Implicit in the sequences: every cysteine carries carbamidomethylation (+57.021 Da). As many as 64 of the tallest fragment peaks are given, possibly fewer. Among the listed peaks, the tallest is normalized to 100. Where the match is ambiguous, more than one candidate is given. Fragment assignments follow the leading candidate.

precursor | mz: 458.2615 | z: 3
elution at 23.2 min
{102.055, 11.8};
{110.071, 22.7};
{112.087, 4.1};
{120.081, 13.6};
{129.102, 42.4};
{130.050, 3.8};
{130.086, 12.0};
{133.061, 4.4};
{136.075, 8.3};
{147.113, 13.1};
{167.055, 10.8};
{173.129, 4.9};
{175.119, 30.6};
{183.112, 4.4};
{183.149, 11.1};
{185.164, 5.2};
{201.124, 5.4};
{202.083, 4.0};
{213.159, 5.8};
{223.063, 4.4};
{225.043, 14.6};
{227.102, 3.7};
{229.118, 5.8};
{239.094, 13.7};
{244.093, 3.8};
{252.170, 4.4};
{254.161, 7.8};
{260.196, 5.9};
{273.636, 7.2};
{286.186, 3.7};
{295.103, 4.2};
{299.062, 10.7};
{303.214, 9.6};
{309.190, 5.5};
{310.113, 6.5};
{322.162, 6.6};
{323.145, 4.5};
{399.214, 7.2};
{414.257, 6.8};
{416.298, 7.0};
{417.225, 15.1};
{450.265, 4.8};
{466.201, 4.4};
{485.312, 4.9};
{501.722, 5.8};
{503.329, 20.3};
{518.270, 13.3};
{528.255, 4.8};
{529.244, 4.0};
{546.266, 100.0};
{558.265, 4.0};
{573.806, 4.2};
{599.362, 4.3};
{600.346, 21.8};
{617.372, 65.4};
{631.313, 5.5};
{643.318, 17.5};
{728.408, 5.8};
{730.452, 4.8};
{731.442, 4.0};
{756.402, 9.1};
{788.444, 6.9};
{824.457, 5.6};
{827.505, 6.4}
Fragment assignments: y1 at 175.119 | y2 at 303.214 | y3 at 416.298 | y4 at 503.329 | y4++ at 252.170 | y5 at 617.372 | y5++ at 309.190 | y6 at 730.452 | y7 at 827.505 | y7++ at 414.257 | b2 at 254.161 | b3 at 417.225 | b4 at 546.266 | b4++ at 273.636 | b5 at 643.318 | b5++ at 322.162 | b6 at 756.402 | y2-NH3 at 286.186 | y5-H2O at 599.362 | y5-NH3 at 600.346 | b3-H2O at 399.214 | b4-H2O at 528.255 | b4-NH3 at 529.244 | a4 at 518.270 | a6 at 728.408 | internal SI-CO at 173.129 | internal SI-H2O at 183.112 | internal SI at 201.124 | internal NS at 202.083 | internal EP at 227.102 | imm E at 102.055 | imm R-NH3 at 112.087 | imm Y at 136.075
Suggested sequence: RPYEPINSIKR
Estimated probability: 0.99
Molecular formula: C61H101N19O17 | Monoisotopic mass: 1371.7623 Da | Error: +0.3 ppm | Matched intensity: 62% | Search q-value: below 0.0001 | From protein: General transcription factor 3C polypeptide 2 (GTF3C2, Q8WUA4) | Protein's organism: Homo sapiens | Measured neutral mass: 1371.763 Da | Stretches of unproven order: R1-P2

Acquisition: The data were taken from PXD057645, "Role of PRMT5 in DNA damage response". Organism of origin: Homo sapiens. Conditions of this sample: treatment: untreated. The sample was digested using trypsin. Fragmentation by HCD; spectra measured on Orbitrap Exploris 240.